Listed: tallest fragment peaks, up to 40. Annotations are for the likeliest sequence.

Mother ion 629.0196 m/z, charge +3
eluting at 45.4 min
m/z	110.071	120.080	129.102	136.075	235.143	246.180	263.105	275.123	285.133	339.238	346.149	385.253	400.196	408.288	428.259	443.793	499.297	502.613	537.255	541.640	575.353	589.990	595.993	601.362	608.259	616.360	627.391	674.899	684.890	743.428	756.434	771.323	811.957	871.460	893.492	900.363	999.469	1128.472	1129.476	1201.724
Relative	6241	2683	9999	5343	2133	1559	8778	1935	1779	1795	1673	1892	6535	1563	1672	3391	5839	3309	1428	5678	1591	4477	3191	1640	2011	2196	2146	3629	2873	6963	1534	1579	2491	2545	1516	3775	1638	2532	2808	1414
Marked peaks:
ion	m/z
immonium H	110.071
immonium F	120.080
immonium Y	136.075
a(2)	235.143
y(2)	246.180
b(3)	400.196
y(8)^2	443.793
b(4)	537.255
y(14)^3	541.640
y(15)^3	595.993
y(11)^2	601.362
y(12)^2	674.899
y(13)^2	743.428
y(14)^2	811.957
y(15)^2	893.492
b(8)	999.469
y(11)	1201.724
Leading candidate: VYHHFISDGVRKSLKV
Match probability: 90%
Mods: none; Chemical formula: C87H137N25O22; Monoisotopic mass: 1884.0370 Da; Precursor mass error: -0.0 ppm; Matched intensity: 45%; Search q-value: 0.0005; Source protein: Complement C3 (C3, P01024); Location: 916-931; Species: Homo sapiens; Observed mass: 1884.037 Da; Order not fixed by the main ion series: I6-D8, G9-L14, K15-V16
Probable second peptide in the scan: RGQYCYELDEKAVRPG, 3+, precursor 628.64. Ions: y(4) 428.259, y(5) 499.297, b(5) 608.259, y(6) 627.391, y(7) 756.434, b(6) 771.323, y(8) 871.460, b(7) 900.363, b(9) 1128.472

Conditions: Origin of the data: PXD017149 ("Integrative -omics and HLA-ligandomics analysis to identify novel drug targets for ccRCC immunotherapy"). The sample was sourced from Homo sapiens. Recorded for this sample: material: tumor tissue; clinical group: clear cell renal cell carcinoma; extract: HLA class II peptides (Tü39 and L243 immunoprecipitation). Enzyme: none (no digestion step). Recorded with HCD fragmentation (instrument: LTQ Orbitrap).